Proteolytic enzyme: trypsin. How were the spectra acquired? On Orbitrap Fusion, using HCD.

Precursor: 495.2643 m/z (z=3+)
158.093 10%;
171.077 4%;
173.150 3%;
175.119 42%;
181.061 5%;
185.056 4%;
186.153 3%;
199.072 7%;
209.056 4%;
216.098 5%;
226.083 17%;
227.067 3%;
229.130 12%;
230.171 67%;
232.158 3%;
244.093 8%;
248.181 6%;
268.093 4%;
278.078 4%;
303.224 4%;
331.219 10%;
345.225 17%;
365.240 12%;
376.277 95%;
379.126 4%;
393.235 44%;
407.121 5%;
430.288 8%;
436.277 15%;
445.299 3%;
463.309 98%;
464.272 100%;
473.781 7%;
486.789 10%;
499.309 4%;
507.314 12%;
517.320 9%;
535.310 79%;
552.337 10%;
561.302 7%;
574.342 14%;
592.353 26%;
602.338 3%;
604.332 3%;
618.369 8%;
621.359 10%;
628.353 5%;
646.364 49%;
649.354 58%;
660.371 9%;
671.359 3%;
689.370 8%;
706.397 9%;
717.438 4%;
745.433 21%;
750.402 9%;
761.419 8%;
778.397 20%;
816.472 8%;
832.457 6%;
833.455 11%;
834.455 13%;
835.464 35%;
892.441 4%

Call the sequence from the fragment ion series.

Neutral precursor mass: 1482.771 Da, from m/z 495.2643 at charge 3+.

Series: y; read from: C-terminus; start: water plus a proton (19.018):
y1 376.277: +357.259 = K(+229.16)
y2 463.309: +87.032 = S
y3 592.353: +129.044 = E
y4 706.397: +114.044 = N
MH+ minus the last y ion: 777.38 = residues not identified by this step

From the N-terminus, the b series, with one proton (1.007) as its origin:
b1 393.235: +392.228 = Y with the terminal +229.16
b2 464.272: +71.037 = A
b3 535.310: +71.038 = A
b4 649.354: +114.044 = N
b5 778.397: +129.043 = E
b6 892.441: +114.044 = N
The gap from the last b ion to the whole peptide (MH+, less water) is 573.33, which corresponds to residues not identified by this step

Spectrum assigned to [TMT6plex]-YAANENESK[TMT6plex] (calc. 1482.772 Da).

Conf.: secure, 99%
Explained peaks: 376.277 y1 | 463.309 y2 | 232.158 y2 2+ | 592.353 y3 | 706.397 y4 | 393.235 b1 | 464.272 b2 | 535.310 b3 | 649.354 b4 | 778.397 b5 | 892.441 b6 | 445.299 y2-H2O | 574.342 y3-H2O | 689.370 y4-NH3 | 365.240 a1 | 436.277 a2 | 507.314 a3 | 621.359 a4 | 750.402 a5 | 216.098 int(NE-CO) | 226.083 int(NE-H2O) | 244.093 int(NE) | 230.171 whole tag